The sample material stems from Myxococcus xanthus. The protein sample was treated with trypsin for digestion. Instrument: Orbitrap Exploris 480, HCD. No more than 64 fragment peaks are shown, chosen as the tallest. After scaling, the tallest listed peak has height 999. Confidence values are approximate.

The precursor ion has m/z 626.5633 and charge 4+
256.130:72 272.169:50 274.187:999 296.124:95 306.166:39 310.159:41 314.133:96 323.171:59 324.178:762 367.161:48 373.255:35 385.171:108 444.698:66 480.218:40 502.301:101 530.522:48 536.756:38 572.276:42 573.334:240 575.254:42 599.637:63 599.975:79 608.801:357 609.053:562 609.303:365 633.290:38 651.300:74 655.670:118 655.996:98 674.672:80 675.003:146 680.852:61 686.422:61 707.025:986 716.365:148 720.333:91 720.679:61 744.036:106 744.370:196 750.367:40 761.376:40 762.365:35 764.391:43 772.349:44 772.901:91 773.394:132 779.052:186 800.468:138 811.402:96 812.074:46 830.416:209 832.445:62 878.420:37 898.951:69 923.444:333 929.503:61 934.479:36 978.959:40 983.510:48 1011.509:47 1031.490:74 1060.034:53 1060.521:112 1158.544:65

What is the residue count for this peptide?
It has 23 residues.

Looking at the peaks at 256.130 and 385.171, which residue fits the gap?
Difference 129.041, in line with glutamate (E) (residue mass 129.043).

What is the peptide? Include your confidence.
APSEPGPAHDLAMALLEREEDVR 99%

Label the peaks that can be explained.
256.130 is b3, 274.187 is y2, 296.124 is internal PSE-H2O, 314.133 is internal PSE, 323.171 is internal PGPA, 367.161 is b4-H2O, 385.171 is b4, 480.218 is b10++, 536.756 is b11++, 572.276 is b12++, 575.254 is internal PGPAHD, 599.637 is y15+++, 599.975 is y15+++ 13C, 608.801 is y22++++, 609.053 is y22++++ 13C, 609.303 is y22++++ 13C2, 655.670 is y17+++, 674.672 is y18+++, 675.003 is y18+++ 13C, 680.852 is y11++, 707.025 is y19+++, 716.365 is y12++, 764.391 is y13-NH3++, 772.901 is y13++, 779.052 is y21+++, 811.402 is y22+++, 830.416 is y14++, 898.951 is y15++, 934.479 is y16++, 1011.509 is y18++, 1060.034 is y19++